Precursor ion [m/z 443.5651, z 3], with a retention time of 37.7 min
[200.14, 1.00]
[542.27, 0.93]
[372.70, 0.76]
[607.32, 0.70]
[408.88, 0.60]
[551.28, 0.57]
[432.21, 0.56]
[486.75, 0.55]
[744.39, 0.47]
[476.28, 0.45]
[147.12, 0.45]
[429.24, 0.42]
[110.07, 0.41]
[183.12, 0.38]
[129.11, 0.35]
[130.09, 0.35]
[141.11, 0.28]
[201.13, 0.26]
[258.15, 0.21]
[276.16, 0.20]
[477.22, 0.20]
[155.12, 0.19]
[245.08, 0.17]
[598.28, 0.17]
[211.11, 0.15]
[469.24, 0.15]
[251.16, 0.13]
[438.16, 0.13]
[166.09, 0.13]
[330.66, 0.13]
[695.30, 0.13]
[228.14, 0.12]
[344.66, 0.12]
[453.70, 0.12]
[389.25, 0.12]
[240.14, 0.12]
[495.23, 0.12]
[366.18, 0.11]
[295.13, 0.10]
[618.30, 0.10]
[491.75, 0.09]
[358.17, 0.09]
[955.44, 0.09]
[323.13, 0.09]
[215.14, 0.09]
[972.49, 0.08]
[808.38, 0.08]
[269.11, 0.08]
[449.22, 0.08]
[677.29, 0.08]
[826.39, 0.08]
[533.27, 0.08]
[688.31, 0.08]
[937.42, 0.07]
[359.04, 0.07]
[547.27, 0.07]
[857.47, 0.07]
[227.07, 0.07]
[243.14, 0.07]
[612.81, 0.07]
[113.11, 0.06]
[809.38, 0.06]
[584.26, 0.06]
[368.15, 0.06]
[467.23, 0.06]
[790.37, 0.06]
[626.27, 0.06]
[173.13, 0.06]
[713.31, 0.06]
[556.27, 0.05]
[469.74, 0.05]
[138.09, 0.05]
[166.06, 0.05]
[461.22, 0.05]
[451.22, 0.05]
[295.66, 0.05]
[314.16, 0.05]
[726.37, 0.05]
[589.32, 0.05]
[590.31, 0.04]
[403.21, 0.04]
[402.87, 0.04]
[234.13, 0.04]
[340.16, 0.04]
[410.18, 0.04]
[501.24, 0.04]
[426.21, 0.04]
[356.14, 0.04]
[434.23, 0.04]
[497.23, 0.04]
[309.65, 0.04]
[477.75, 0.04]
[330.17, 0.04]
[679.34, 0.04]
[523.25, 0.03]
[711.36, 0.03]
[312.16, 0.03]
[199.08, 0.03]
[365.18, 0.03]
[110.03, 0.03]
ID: NLKDIHMSLEK picked at isotope +1 (confidence 85%); or none of these (confidence 15%)
Elemental formula: C57H98N16O18S; Calculated monoisotopic mass: 1326.6966 Da; Intensity explained: 44%; Bonds covered: 9 of 10; Protein: MaFF-interacting protein (MAFIP, Q8WZ33); Protein's organism: Homo sapiens; Neutral mass: 1327.673 Da (M+1 peak)
Peak labels:
- 110.07: imm. H
- 129.11: y1-H2O
- 130.09: y1-NH3
- 147.12: y1
- 200.14: a2
- 211.11: b2-NH3
- 228.14: b2
- 258.15: y2-H2O
- 276.16: y2
- 372.70: y6²⁺
- 389.25: y3
- 429.24: y7²⁺
- 476.28: y4
- 477.75: y8-H2O²⁺
- 486.75: y8²⁺
- 589.32: y5-H2O
- 607.32: y5
- 726.37: y6-H2O
- 744.39: y6
- 857.47: y7
- 972.49: y8

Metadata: This one is from Homo sapiens. The proteins were cleaved with trypsin. The spectra were recorded with HCD fragmentation.